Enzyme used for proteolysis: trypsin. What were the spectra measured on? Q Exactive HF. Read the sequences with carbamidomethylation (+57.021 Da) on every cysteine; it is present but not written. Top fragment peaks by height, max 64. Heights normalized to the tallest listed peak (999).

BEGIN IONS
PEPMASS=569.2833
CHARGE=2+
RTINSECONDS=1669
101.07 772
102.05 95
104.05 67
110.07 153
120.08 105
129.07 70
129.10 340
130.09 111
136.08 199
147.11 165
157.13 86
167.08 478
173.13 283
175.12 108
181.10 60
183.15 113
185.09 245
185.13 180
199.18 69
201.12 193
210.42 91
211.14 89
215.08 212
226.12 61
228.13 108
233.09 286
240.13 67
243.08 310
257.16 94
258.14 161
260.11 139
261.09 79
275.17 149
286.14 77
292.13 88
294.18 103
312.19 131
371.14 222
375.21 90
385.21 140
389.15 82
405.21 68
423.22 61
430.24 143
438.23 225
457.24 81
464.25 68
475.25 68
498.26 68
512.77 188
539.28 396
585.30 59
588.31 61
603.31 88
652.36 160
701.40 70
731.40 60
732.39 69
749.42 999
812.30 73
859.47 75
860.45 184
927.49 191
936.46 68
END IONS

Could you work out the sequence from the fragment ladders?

The precursor ion at m/z 569.2833 carries charge 2+, so its neutral mass is 1136.552 Da.

y ions, from the C-terminus, starting at water plus a proton (19.018):
y1 147.11: +128.09 = K
y2 275.17: +128.06 = Q
y3 438.23: +163.06 = Y
y4 539.28: +101.05 = T
y5 652.36: +113.08 = L/I
y6 749.42: +97.06 = P
From the last y ion to the intact peptide (MH+): 388.14 = residues not identified by this step

For the b series, read from the N-terminus and start from a proton (1.007):
b2 261.09: +260.08 = a gap that could be E + M
b3 389.15: +128.06 = Q

Together the steps give [260.08 Da]QPLTYQK, with each open stretch written as its mass. I and L are not distinguished.

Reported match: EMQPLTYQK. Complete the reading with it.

EM accounts for the 260.08 gap (calc. 260.083).
The peptide's calculated mass is 1136.554 Da.

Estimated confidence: 0.99
Ions assigned: imm Q = 101.07, a1 = 102.05, imm M = 104.05, y1-H2O = 129.10, y1-NH3 = 130.09, imm Y = 136.08, y1 = 147.11, int PL-CO = 183.15, int PL = 211.14, int QP = 226.12, a2 = 233.09, b2-H2O = 243.08, y2-H2O = 257.16, y2-NH3 = 258.14, int MQ = 260.11, b2 = 261.09, y2 = 275.17, int YQ = 292.13, int PLT-H2O = 294.18, int PLT = 312.19, b3-H2O = 371.14, y6 2+ = 375.21, b3 = 389.15, y7-H2O 2+ = 430.24, y3 = 438.23, int PLTY = 475.25, y4 = 539.28, int PLTYQ = 603.31, y5 = 652.36, y6-H2O = 731.40, y6-NH3 = 732.39, y6 = 749.42, y7-H2O = 859.47, y7-NH3 = 860.45